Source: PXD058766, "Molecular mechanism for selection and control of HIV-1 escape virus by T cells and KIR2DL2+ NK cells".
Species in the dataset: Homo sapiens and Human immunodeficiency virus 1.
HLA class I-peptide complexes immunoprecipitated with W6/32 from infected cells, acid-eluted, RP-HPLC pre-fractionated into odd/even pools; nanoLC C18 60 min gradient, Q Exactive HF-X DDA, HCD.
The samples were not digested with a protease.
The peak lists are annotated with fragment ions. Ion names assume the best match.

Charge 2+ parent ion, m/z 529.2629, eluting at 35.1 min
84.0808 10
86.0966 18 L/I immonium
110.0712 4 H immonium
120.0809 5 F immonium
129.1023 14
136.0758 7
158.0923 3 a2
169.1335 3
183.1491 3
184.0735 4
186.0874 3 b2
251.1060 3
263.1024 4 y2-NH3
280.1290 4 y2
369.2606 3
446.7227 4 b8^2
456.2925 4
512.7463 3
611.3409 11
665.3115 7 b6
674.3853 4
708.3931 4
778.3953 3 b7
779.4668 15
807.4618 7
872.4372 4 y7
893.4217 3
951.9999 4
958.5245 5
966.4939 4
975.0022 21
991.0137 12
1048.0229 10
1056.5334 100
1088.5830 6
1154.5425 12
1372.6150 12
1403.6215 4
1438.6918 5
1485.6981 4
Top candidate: NAADRHINF (prob. 0.99)
Modified residues: none
Formula: C45H68N16O14
Bond coverage: 4 of 8
Protein match: Zinc finger C2HC domain-containing protein 1A (ZC2HC1A, Q96GY0)
Protein positions: 132-140
Taxon: Homo sapiens
Order not shown by the fragments: N1-A2, A3-H6